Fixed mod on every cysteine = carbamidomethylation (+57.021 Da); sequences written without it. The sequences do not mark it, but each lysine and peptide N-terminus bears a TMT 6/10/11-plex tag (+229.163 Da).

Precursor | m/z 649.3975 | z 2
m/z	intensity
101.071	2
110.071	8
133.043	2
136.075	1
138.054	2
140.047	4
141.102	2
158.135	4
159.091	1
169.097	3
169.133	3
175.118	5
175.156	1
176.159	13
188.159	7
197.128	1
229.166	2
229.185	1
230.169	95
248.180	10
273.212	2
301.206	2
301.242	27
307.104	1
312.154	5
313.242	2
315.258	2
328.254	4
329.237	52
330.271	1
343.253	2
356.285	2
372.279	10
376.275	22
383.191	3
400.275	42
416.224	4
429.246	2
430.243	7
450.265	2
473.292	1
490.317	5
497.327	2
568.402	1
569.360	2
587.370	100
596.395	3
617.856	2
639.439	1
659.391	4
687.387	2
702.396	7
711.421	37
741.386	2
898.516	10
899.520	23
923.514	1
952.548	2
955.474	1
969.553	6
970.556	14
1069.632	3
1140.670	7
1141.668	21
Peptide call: VAPVDPNK
Chance of being right: 0.99
Elemental formula: C53[13C]8H102N12[15N]2O16
Calculated mass: 1296.7807 Da
Mass error: -0.2 ppm
Intensity explained: 71%
Cleavages seen: 7 of 7
Protein match: Citrate synthase (NEMVEDRAFT_v1g82156, A7RI62)
Species: Nematostella vectensis
Observed mass: 1296.780 Da
Order not fixed by the main ion series: none
Annotation:
141.10	internal AP-CO
169.10	internal AP
169.13	internal PV-CO
197.13	internal PV
230.17	whole tag
301.24	a1
312.15	internal PVD
329.24	b1
372.28	a2
376.28	y1
383.19	internal APVD
400.28	b2
473.29	y2-NH3
490.32	y2
497.33	b3
568.40	a4
569.36	y3-H2O
587.37	y3
596.40	b4
702.40	y4
711.42	b5
898.52	y6
969.55	y7

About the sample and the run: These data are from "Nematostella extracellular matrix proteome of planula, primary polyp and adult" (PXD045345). The biological material was derived from Nematostella vectensis. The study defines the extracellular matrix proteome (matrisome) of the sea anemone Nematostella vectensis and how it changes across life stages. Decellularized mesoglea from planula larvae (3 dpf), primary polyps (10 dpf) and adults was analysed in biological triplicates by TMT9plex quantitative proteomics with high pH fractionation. Sample conditions: material: decellularized mesoglea (extracellular matrix). Digestion of the proteins employed trypsin. Which instrument? Q Exactive.